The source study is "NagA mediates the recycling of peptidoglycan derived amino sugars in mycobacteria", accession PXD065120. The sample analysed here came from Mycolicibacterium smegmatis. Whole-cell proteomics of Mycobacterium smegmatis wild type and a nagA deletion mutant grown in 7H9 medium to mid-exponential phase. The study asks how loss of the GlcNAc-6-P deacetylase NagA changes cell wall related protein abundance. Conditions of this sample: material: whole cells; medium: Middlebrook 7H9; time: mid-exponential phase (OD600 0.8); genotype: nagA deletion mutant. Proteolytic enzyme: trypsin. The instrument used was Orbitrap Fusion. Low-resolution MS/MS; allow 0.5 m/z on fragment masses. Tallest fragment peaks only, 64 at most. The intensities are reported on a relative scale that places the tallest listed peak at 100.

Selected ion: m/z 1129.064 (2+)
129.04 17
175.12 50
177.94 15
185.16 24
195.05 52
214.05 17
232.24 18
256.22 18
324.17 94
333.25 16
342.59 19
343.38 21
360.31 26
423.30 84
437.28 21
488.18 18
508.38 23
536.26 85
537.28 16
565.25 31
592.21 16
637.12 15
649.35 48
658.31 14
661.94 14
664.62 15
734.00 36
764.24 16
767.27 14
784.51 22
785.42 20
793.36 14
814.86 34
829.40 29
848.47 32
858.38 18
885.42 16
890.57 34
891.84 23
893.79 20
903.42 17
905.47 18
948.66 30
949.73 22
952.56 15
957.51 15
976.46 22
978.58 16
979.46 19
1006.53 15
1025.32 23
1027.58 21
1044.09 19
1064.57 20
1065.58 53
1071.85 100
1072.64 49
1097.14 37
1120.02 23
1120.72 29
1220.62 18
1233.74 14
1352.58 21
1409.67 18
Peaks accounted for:
y1-H2O: 129.04
b2: 195.05
b3: 324.17
b4: 423.30
b5: 536.26
b5 isotope: 537.28
y4: 565.25
b6: 649.35
y6: 767.27
b8: 848.47
b9: 905.47
b10: 976.46
prec-H2O++: 1120.02
y13: 1352.58
y14: 1409.67
Sequences that fit:
* GHEVIIQAGAGEGSAISDRDFK (prob. 90%)
Monoisotopic mass: 2256.1135 Da
Backbone bonds with an ion: 10 of 21
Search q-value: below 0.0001
Species: Mycolicibacterium smegmatis
Neutral mass: 2256.113 Da
Order not shown by the fragments: G1-H2, Q7-A8, G11-I16, S17-D18, R19-K22